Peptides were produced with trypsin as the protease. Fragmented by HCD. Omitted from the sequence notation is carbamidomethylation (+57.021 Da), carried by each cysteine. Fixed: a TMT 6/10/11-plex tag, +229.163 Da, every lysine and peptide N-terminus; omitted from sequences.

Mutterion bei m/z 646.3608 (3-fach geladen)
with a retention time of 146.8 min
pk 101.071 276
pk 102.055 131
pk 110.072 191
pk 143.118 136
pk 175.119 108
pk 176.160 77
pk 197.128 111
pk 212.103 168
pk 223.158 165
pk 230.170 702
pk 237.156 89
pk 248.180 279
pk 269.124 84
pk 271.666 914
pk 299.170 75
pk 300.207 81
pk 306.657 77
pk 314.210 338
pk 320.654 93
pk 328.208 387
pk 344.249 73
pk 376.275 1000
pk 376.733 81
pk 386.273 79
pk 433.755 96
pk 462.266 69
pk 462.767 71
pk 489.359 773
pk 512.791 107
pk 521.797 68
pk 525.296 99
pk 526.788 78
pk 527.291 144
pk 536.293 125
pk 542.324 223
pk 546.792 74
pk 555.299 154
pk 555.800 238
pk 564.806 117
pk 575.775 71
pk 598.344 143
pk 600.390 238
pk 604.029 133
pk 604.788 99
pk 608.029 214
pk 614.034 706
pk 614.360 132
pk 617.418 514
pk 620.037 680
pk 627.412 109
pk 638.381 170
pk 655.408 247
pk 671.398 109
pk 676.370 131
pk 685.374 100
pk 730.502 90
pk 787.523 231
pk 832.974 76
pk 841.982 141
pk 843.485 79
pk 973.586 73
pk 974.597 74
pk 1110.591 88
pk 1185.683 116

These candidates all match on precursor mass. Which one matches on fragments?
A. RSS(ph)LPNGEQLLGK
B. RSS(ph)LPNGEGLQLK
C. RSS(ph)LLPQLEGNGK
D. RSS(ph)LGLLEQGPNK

Result: B, RSS(ph)LPNGEGLQLK. Matched b and y ions stand at 7 for A, 10 for B, 5 for C and 4 for D.

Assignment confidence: 95%
Other possibilities: RS(ph)SLPNGEGLQLK (prob. 5%)
Assignments under the best match:
101.071 → immonium Q
102.055 → immonium E
212.103 → int PN
230.170 → cleaved tag
237.156 → b(2)^2
269.124 → int PNG
271.666 → b(3)-H3PO4^2
299.170 → int GLQ
320.654 → b(3)^2
328.208 → b(4)-H3PO4^2
376.275 → y(1)
376.733 → b(5)-H3PO4^2
386.273 → b(1)
433.755 → b(6)-H3PO4^2
462.266 → b(7)-H3PO4^2
462.767 → b(7)-H3PO4^2+i
489.359 → y(2)
526.788 → b(8)-H3PO4^2
542.324 → b(3)-H3PO4
555.299 → b(9)-H3PO4^2
575.775 → b(8)^2
600.390 → y(3)-NH3
617.418 → y(3)
655.408 → b(4)-H3PO4
730.502 → y(4)
787.523 → y(5)
973.586 → y(7)
974.597 → y(7)+i